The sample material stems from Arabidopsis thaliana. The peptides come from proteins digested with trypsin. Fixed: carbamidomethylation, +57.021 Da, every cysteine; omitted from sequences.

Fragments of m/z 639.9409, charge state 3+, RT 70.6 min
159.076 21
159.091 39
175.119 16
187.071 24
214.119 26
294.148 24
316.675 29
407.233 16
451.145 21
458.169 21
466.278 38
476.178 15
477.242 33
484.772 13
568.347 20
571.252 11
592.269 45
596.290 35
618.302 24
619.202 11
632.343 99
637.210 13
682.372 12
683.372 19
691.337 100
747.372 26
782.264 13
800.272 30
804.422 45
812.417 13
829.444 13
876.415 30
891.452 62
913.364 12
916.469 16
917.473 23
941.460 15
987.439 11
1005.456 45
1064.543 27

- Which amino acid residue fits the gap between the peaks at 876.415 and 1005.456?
  Peak-to-peak difference 129.041; matches glutamate (E), residue mass 129.043.

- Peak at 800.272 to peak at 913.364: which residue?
  Gap of 113.092 observed, consistent with residue mass 113.084 for leucine or isoleucine (L/I).

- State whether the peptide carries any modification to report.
  Yes, modified as follows: oxidation on M15.

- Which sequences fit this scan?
  1) GEYDGDYIEEDPQIM[+15.9949]K [0.99]

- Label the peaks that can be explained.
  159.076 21 a2
159.091 39 ?
175.119 16 ?
187.071 24 b2
214.119 26 ?
294.148 24 y2
316.675 29 y5(2+)
407.233 16 y3
451.145 21 internal YDGD
458.169 21 ?
466.278 38 ?
476.178 15 ?
477.242 33 ?
484.772 13 ?
568.347 20 y5-CH4SO
571.252 11 ?
592.269 45 ?
596.290 35 ?
618.302 24 ?
619.202 11 b6-H2O
632.343 99 y5
637.210 13 b6
682.372 12 ?
683.372 19 y6-CH4SO
691.337 100 ?
747.372 26 y6
782.264 13 b7-H2O
800.272 30 b7
804.422 45 ?
812.417 13 y7-CH4SO
829.444 13 ?
876.415 30 y7
891.452 62 ?
913.364 12 b8
916.469 16 ?
917.473 23 ?
941.460 15 y8-CH4SO
987.439 11 y8-H2O
1005.456 45 y8
1064.543 27 ?

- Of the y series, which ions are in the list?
  y2, y3, y5, y6, y7 and y8.